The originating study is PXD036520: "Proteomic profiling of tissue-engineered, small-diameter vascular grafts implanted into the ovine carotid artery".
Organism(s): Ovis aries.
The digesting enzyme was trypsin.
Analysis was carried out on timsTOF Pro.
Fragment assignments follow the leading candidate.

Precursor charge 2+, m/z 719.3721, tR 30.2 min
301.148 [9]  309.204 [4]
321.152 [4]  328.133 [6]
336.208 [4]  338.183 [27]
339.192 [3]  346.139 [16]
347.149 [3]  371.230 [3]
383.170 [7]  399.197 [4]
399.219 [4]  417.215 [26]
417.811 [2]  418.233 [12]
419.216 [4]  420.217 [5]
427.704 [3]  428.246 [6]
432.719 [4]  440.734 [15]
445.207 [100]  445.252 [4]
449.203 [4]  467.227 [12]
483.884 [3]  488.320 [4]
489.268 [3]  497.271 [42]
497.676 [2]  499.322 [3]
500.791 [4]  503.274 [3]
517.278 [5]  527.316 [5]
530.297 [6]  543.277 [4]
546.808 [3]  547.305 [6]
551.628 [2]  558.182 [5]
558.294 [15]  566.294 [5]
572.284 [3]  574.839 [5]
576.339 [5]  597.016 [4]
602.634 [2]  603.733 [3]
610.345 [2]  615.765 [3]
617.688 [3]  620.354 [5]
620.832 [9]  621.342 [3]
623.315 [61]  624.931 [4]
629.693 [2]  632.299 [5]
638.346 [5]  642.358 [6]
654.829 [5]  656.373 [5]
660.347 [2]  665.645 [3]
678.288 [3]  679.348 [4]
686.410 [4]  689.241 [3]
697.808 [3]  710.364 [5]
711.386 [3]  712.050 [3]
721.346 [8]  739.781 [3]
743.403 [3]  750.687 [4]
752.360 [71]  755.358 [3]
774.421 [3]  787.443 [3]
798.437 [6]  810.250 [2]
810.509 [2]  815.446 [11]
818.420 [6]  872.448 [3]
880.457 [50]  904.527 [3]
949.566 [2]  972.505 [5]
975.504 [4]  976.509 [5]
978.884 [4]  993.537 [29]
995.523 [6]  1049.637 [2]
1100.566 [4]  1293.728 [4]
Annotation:
mz,ion
321.152,y2-NH3+
328.133,b3-H2O+
338.183,y2+
346.139,b3+
371.230,int LKE
399.219,b7-H2O++
417.215,a4+
440.734,y7++
445.207,b4+
449.203,int GVEY
467.227,y3+
488.320,int FVLK
497.271,y8++
530.297,a5+
546.808,y9++
558.294,b5+
566.294,y4+
623.315,y5+
710.364,precursor-H2O++
752.360,y6+
872.448,b8+
880.457,y7+
976.509,y8-NH3+
993.537,y8+
1100.566,b10+
Candidate: [Gln->pyro-Glu]-QSFVLKEGVEYR
Assignment confidence: very high, 99%
Mods: cyclisation to pyroglutamate on the N-terminus; Chemical formula: C66H100N16O20; Precursor error: -0.2 ppm; Intensity explained: 62%; Bond coverage: 8 of 11; Order not shown by the fragments: Q1-F3, Y11-R12